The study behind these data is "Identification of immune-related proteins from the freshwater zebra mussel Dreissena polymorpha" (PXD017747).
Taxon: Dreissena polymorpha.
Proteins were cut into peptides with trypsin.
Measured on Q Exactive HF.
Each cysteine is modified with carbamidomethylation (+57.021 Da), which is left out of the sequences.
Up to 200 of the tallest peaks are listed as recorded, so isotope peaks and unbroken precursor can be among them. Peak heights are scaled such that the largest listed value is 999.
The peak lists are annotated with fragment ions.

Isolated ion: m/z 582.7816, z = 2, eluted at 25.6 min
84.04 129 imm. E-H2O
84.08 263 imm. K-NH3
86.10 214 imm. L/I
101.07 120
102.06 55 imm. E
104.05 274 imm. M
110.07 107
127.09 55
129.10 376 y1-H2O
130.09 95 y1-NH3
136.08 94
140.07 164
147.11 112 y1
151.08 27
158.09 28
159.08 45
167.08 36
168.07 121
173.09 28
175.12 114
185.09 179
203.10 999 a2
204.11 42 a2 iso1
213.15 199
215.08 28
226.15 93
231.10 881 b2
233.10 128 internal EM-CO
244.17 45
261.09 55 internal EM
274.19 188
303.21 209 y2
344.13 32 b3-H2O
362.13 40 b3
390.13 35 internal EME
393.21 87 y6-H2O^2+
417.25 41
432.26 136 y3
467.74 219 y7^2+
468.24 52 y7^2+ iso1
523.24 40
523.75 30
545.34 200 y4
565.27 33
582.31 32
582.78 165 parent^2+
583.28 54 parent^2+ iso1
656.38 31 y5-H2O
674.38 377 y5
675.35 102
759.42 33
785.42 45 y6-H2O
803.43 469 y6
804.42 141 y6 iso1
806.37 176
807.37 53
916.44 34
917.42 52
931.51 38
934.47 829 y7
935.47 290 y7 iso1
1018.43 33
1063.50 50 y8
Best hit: TEMEELERK (0.99)
Formula: C47H81N13O19S
Error: -0.5 ppm
Intensity explained: 75%
Backbone bonds with an ion: 8 of 8
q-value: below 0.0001
Order not shown by the fragments: none